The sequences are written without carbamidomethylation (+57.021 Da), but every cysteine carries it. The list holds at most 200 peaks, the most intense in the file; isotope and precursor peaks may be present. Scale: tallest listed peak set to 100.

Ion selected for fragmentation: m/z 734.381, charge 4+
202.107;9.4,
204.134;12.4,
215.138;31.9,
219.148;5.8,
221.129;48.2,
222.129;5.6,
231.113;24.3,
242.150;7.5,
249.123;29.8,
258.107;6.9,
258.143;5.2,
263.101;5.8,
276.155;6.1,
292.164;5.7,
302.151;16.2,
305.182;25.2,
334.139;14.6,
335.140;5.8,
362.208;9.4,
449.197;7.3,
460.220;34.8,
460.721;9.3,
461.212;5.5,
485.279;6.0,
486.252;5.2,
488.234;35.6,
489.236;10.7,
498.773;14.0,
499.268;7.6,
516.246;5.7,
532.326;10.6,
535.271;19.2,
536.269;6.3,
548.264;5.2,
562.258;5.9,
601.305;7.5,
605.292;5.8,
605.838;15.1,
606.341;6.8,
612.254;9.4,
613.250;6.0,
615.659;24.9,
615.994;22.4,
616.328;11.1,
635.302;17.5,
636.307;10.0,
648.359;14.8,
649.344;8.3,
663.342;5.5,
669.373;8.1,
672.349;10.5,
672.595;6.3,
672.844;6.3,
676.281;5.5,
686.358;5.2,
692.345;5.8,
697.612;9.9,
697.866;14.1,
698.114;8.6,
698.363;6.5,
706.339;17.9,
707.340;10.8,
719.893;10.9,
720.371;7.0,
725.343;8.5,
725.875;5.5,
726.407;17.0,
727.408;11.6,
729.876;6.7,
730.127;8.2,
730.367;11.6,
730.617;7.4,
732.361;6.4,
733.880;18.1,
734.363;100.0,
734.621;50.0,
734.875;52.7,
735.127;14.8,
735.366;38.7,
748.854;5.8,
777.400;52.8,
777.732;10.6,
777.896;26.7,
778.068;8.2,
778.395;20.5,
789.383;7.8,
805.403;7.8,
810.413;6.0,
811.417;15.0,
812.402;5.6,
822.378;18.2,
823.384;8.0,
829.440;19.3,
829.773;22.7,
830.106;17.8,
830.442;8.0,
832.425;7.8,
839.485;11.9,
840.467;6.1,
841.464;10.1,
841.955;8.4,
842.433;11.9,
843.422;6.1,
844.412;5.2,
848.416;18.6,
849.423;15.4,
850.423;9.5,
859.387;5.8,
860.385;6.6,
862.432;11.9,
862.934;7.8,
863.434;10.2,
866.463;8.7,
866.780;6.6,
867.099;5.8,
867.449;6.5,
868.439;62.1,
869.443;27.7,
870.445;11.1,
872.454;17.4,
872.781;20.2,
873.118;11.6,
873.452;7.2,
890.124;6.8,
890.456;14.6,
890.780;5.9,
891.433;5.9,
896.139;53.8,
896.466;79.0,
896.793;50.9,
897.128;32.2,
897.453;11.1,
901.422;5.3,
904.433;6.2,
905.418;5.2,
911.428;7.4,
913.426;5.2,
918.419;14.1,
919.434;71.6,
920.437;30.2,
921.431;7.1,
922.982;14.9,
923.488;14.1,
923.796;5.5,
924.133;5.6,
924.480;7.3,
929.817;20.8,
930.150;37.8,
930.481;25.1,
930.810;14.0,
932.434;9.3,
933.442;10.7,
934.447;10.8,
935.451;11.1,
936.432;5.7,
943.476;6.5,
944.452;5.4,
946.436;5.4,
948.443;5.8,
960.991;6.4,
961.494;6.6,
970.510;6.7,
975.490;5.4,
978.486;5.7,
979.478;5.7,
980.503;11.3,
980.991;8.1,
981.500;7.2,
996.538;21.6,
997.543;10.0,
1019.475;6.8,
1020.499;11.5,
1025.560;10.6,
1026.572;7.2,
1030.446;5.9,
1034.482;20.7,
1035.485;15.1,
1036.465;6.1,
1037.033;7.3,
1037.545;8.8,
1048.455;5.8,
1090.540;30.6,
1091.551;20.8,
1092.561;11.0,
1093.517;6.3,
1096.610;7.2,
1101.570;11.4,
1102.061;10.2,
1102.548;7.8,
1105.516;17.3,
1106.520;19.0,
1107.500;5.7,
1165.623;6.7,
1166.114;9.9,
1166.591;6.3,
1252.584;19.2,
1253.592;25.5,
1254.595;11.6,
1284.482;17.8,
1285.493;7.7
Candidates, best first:
#1 FTAEGVKEIDYKDLDTLKGYITETGK (99%)
Mods: none | Elemental formula: C132H208N30O45 | Intensity explained: 48% | Precursor neutral mass: 2933.495 Da
Labelled peaks:
y2	204.13
a2	221.13
a2 isotope	222.13
b2-H2O	231.11
b2	249.12
internal AEG	258.11
internal KE	258.14
a3	292.16
b3-H2O	302.15
y3	305.18
b4	449.20
internal KEID	486.25
y9 2+	498.77
y5	535.27
b6	605.29
y11 2+	605.84
y11 2+ isotope	606.34
y16 3+	615.66
y16 3+ isotope	615.99
y16 3+ 2nd isotope	616.33
y6	648.36
y12 2+	663.34
y24 4+	672.35
y24 4+ isotope	672.60
y24 4+ 2nd isotope	672.84
y25 4+	697.61
y25 4+ isotope	697.87
y25 4+ 2nd isotope	698.11
y25 4+ 3rd isotope	698.36
y13 2+	719.89
precursor-H2O 4+	729.88
precursor-NH3 4+	730.13
y14 2+	777.40
y14 2+ isotope	777.90
y14 2+ 2nd isotope	778.40
b14 2+	805.40
y7	811.42
y22 3+	829.44
y22 3+ isotope	829.77
y22 3+ 2nd isotope	830.11
y22 3+ 3rd isotope	830.44
y15 2+	841.46
b8-H2O	844.41
b8	862.43
b8 isotope	863.43
y8	868.44
y8 isotope	869.44
y8 2nd isotope	870.45
y23 3+	872.45
y23 3+ isotope	872.78
y23 3+ 2nd isotope	873.12
y23 3+ 3rd isotope	873.45
y24 3+	896.14
y24 3+ isotope	896.47
y24 3+ 2nd isotope	896.79
y24 3+ 3rd isotope	897.13
b16-H2O 2+	904.43
y16 2+	922.98
y16 2+ isotope	923.49
y25 3+	929.82
y25 3+ isotope	930.15
y25 3+ 2nd isotope	930.48
y25 3+ 3rd isotope	930.81
b17-H2O 2+	960.99
b17-H2O 2+ isotope	961.49
y17 2+	980.50
y9	996.54
y9 isotope	997.54
y18 2+	1037.03
b10	1090.54
b10 isotope	1091.55
b10 2nd isotope	1092.56
y19 2+	1101.57
y20 2+	1165.62
b11	1253.59
b11 isotope	1254.60
Likely interfering peptide: TLFADAAAAFPDEK (2+), giving b2 215.14, y2 276.16, b3 362.21, y4 488.23, y5 635.30, y6 706.34, b9 832.43, y8 848.42, y10 1034.48, y11 1105.52, y12 1252.58

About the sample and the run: Digestion of the proteins employed trypsin. Setup: Q Exactive HF-X, HCD.